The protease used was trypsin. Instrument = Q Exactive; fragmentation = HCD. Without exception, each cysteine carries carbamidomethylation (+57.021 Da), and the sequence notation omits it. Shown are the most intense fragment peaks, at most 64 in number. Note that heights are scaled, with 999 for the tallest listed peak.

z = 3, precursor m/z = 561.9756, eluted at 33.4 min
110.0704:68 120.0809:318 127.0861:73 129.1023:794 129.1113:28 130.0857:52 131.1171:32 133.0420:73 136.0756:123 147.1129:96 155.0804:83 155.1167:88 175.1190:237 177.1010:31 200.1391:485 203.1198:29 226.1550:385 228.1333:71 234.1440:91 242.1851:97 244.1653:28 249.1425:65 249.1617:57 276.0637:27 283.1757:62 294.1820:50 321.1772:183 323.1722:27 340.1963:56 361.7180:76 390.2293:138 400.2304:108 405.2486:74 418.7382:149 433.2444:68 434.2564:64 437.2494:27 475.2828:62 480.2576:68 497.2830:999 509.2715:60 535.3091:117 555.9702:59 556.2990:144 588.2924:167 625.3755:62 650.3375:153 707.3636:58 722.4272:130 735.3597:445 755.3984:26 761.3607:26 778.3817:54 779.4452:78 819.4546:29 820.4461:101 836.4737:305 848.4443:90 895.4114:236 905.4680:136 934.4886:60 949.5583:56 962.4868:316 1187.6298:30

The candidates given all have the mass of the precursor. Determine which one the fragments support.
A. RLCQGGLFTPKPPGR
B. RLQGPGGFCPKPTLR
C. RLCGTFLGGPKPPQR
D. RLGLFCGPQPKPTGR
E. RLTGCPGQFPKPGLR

Option C. Series b and y, matched ions: 3 for A, 2 for B, 20 for C, 3 for D and 3 for E.

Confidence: very high
Interpreted peaks: {"120.0809": "imm. F", "127.0861": "b2-NH3(2+)", "129.1113": "a1", "133.0420": "imm. C(cam)", "155.0804": "int GP", "175.1190": "y1", "226.1550": "int PK", "228.1333": "int LGG", "249.1425": "y4(2+)", "283.1757": "int GPK", "323.1722": "int PPQ", "340.1963": "int GGPK", "361.7180": "y6(2+)", "390.2293": "y7(2+)", "400.2304": "y3", "418.7382": "y8(2+)", "475.2828": "y9(2+)", "480.2576": "y4-NH3", "497.2830": "y4", "555.9702": "precursor-H2O(3+)", "556.2990": "precursor-NH3(3+)", "588.2924": "b5", "625.3755": "y5", "707.3636": "a6", "722.4272": "y6", "735.3597": "b6", "755.3984": "b14(2+)", "779.4452": "y7", "819.4546": "y8-NH3", "820.4461": "a7", "836.4737": "y8", "848.4443": "b7", "905.4680": "b8", "934.4886": "a9", "949.5583": "y9", "962.4868": "b9", "1187.6298": "b11"}